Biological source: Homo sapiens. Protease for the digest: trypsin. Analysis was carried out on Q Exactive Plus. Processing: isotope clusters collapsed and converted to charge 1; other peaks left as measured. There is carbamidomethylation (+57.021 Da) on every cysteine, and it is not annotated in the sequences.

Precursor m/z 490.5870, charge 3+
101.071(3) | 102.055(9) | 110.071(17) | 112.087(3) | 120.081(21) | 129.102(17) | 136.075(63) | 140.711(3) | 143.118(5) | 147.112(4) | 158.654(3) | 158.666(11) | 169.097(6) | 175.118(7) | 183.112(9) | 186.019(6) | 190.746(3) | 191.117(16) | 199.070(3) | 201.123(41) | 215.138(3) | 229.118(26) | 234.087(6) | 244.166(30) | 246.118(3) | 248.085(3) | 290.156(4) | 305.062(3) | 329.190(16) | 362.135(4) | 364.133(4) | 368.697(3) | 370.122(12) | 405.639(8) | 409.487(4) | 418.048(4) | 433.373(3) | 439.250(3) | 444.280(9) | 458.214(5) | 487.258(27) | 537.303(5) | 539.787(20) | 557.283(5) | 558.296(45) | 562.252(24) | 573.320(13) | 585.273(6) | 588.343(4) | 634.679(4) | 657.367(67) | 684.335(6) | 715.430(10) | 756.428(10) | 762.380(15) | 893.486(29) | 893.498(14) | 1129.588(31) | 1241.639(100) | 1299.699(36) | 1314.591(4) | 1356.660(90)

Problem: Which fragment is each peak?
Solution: 175.118 (y(1) +R) | 329.190 (y(3) +PG) | 487.258 (y(5) +GT) | 558.296 (y(6) +A) | 657.367 (y(7) +V) | 756.428 (y(8) +V) | 893.498 (y(9) +H) | 539.787 (y(11)²⁺ +GQ) | 1241.639 (y(12) +Y) | 1356.660 (y(13) +D) | 229.118 (b(2) +LD) | 201.123 (a(2)) | 101.071 (Imm-Q) | 110.071 (Imm-H) | 112.087 (Imm-R-NH3) | 136.075 (Imm-Y)

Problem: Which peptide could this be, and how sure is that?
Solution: LDYGQHVVAGTPGR (almost certain)